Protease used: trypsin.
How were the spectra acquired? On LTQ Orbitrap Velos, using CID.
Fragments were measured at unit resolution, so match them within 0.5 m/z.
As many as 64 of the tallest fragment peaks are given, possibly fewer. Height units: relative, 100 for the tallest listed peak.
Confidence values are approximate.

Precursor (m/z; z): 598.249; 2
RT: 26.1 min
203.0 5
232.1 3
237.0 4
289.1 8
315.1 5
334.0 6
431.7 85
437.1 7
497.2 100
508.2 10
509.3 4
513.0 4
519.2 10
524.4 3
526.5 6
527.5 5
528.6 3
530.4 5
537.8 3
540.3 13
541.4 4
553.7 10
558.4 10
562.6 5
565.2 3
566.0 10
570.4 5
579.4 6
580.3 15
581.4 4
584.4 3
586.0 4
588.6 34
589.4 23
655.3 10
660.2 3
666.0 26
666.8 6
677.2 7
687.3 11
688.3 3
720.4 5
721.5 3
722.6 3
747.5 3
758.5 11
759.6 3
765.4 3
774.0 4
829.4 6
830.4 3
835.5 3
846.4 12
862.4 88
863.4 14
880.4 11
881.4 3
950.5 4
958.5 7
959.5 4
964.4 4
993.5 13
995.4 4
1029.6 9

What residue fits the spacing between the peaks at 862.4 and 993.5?
The two peaks differ by 131.1; this matches methionine (M), residue mass 131.0.

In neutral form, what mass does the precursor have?
1194.483 Da, where the mass equals 2 times (m/z − 1.00728).

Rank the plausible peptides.
AMMPVM[Oxidation]GDDGR, 99%

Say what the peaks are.
203.0	b2
232.1	y2
431.7	y8²⁺
497.2	y9²⁺
519.2	y5
677.2	b6
765.4	y7
862.4	y8
863.4	y8 M+1
964.4	b9
993.5	y9